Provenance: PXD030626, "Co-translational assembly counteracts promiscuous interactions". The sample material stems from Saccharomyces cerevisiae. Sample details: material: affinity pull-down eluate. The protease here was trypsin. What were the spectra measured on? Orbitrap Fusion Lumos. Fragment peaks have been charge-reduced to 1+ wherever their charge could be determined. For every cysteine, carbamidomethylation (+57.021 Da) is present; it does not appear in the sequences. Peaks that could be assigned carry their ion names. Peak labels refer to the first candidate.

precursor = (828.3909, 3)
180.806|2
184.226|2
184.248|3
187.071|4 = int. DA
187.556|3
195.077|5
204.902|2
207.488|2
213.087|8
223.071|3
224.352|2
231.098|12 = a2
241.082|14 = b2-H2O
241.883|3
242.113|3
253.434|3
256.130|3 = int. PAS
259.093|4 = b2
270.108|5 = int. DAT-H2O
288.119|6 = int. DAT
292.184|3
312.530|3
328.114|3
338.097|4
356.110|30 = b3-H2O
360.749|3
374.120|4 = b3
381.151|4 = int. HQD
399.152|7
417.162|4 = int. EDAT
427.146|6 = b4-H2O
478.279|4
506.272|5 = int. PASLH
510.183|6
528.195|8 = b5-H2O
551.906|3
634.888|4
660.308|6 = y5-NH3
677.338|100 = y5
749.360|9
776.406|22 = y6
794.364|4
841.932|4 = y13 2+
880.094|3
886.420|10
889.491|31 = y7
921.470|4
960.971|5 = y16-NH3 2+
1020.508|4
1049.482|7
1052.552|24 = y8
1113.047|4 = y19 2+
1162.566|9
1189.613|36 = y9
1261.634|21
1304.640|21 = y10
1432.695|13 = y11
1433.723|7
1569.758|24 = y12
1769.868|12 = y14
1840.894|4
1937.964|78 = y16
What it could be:
  EEDATPASLHQDHYLVPYNQR - very strong, 99%
Modified residues: none | Calculated monoisotopic mass: 2482.1513 Da | Precursor mass error: -0.2 ppm | Matched intensity: 75% | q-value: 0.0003 | From protein: General transcriptional corepressor TUP1 (TUP1, P16649) | Location: 271-291 | Species: Saccharomyces cerevisiae | Measured neutral mass: 2482.151 Da | Residues whose order the peaks leave open: A4-T5, P6-A7, P17-R21